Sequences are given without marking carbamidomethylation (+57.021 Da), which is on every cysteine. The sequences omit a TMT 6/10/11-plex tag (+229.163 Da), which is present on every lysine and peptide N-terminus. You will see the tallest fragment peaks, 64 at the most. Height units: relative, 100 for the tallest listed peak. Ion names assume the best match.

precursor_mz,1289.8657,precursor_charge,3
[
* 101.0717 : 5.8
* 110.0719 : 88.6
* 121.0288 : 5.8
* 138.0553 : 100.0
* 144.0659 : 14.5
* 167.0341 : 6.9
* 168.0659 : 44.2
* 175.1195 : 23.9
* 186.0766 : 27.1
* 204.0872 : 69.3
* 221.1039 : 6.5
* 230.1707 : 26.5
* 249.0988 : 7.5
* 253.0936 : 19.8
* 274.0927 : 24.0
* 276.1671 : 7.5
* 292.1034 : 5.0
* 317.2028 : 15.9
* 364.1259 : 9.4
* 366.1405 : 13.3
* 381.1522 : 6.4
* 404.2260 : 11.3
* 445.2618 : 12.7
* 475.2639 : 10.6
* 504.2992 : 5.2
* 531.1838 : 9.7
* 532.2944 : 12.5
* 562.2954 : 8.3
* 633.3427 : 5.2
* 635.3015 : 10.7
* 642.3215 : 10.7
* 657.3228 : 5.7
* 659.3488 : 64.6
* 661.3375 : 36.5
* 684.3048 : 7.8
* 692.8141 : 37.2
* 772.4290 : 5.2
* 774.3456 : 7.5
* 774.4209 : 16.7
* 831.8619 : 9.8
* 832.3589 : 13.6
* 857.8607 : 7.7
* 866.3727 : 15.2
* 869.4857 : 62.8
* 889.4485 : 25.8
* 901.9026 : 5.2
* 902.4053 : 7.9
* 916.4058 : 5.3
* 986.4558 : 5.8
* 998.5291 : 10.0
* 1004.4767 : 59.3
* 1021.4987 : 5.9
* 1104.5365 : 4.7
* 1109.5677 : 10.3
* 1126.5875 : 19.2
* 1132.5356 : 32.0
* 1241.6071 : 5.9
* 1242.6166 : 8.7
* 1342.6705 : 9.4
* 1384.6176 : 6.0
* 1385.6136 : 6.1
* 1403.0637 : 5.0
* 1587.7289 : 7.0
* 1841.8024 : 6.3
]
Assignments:
  175.12 y1 +R
  276.17 y2 +T
  404.23 y4 +GA
  475.26 y5 +A
  562.30 y6 +S
  659.35 y7 +P
  772.43 y8 +L
  869.49 y9 +P
  998.53 y10 +E
  1126.59 y11 +Q
  1241.61 y12 +D
  1342.67 y13 +T
  317.20 b1 +S
  445.26 b2 +Q
  532.29 b3 +S
  661.34 b4 +E
  774.42 b5 +L
  889.45 b6 +D
  1004.48 b7 +D
  1132.54 b8 +Q
  635.30 b9 2+ +H
  1384.62 b10 +D
  692.81 b10 2+
  774.35 b11 2+ +Y
  831.86 b12 2+ +D
  642.32 y7-NH3
  1109.57 y11-NH3
  986.46 b7-H2O
  684.30 b10-NH3 2+
  866.37 b13-H3PO4 2+
  504.30 a3
  633.34 a4
  1104.54 a8
  253.09 HD internal
  381.15 DQH internal
  531.18 HDYD internal
  101.07 imm(Q)
  110.07 imm(H)
  230.17 whole tag
  832.36 b12 2+ M+1
  1242.62 y12 M+1
  1385.61 b10 M+1
Top candidate: SQSELDDQHDYDS[Phospho]VAS[Phospho]DEDTDQEPLPSAGATR (90%); or SQSELDDQHDYDS[Phospho]VASDEDT[Phospho]DQEPLPSAGATR (10%)
Same sequence; the site is what is uncertain.
Molecular formula: C148[13C]4H234N41[15N]O72P2
Calculated mass: 3866.5520 Da
Precursor mass error: +6.0 ppm
Share of listed intensity explained: 66%
Backbone bonds with an ion: 24 of 31
Protein's organism: Mus musculus
Order not fixed by the main ion series: S13-D19, G29-A30

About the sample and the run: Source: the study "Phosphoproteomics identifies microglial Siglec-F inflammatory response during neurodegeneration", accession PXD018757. The sample originates from Mus musculus. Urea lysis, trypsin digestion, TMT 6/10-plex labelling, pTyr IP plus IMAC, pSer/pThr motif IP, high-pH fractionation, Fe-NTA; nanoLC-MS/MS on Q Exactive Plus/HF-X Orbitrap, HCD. The sample: method: TMT labelled, phosphopeptide enrichment, LC-MS/MS. Enzyme: trypsin. The spectra were recorded with HCD fragmentation.